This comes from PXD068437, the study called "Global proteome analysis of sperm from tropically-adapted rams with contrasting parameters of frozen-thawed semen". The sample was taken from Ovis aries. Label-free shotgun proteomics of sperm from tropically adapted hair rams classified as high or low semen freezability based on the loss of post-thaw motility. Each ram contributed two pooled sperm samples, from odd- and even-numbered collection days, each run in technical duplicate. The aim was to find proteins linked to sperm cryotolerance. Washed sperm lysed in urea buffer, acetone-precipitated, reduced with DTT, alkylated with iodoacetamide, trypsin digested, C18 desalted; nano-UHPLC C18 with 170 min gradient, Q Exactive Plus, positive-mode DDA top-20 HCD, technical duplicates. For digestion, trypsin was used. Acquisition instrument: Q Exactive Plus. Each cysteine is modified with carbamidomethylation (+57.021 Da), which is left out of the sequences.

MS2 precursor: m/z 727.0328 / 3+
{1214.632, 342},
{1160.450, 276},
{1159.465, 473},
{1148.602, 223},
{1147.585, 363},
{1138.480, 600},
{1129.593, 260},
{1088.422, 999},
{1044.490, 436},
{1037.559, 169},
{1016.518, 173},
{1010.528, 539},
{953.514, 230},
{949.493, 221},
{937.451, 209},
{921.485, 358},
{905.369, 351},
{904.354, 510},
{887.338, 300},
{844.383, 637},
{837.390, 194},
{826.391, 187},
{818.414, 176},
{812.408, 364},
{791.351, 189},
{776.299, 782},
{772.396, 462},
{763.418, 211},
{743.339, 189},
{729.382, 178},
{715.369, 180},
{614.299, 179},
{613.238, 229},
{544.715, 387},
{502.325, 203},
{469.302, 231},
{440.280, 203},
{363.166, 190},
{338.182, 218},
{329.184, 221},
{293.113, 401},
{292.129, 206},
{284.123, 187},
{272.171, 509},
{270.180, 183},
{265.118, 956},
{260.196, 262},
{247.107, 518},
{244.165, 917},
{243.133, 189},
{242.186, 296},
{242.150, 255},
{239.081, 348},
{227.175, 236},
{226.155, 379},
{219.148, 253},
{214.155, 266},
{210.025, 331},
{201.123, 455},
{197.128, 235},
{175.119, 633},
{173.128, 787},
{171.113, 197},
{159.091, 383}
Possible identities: {"LKGETM[Oxidation]DLQHGSLFFNTPK": 0.90}
Chemical formula: C97H151N25O30S; Mass error: -0.6 ppm; Share of listed intensity explained: 13%; Cleavages seen: 6 of 18; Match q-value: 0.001; Neutral mass: 2178.077 Da
Fragment matches:
{1214.632, 342} = ?,
{1160.450, 276} = ?,
{1159.465, 473} = ?,
{1148.602, 223} = ?,
{1147.585, 363} = y10,
{1138.480, 600} = ?,
{1129.593, 260} = ?,
{1088.422, 999} = ?,
{1044.490, 436} = ?,
{1037.559, 169} = ?,
{1016.518, 173} = ?,
{1010.528, 539} = y9,
{953.514, 230} = y8,
{949.493, 221} = ?,
{937.451, 209} = ?,
{921.485, 358} = ?,
{905.369, 351} = ?,
{904.354, 510} = ?,
{887.338, 300} = ?,
{844.383, 637} = ?,
{837.390, 194} = ?,
{826.391, 187} = ?,
{818.414, 176} = ?,
{812.408, 364} = ?,
{791.351, 189} = b7,
{776.299, 782} = ?,
{772.396, 462} = ?,
{763.418, 211} = ?,
{743.339, 189} = ?,
{729.382, 178} = ?,
{715.369, 180} = ?,
{614.299, 179} = ?,
{613.238, 229} = ?,
{544.715, 387} = ?,
{502.325, 203} = ?,
{469.302, 231} = ?,
{440.280, 203} = ?,
{363.166, 190} = ?,
{338.182, 218} = ?,
{329.184, 221} = ?,
{293.113, 401} = ?,
{292.129, 206} = ?,
{284.123, 187} = ?,
{272.171, 509} = ?,
{270.180, 183} = ?,
{265.118, 956} = ?,
{260.196, 262} = ?,
{247.107, 518} = ?,
{244.165, 917} = y2,
{243.133, 189} = ?,
{242.186, 296} = b2,
{242.150, 255} = ?,
{239.081, 348} = ?,
{227.175, 236} = ?,
{226.155, 379} = y2-H2O,
{219.148, 253} = ?,
{214.155, 266} = ?,
{210.025, 331} = ?,
{201.123, 455} = ?,
{197.128, 235} = ?,
{175.119, 633} = ?,
{173.128, 787} = ?,
{171.113, 197} = ?,
{159.091, 383} = ?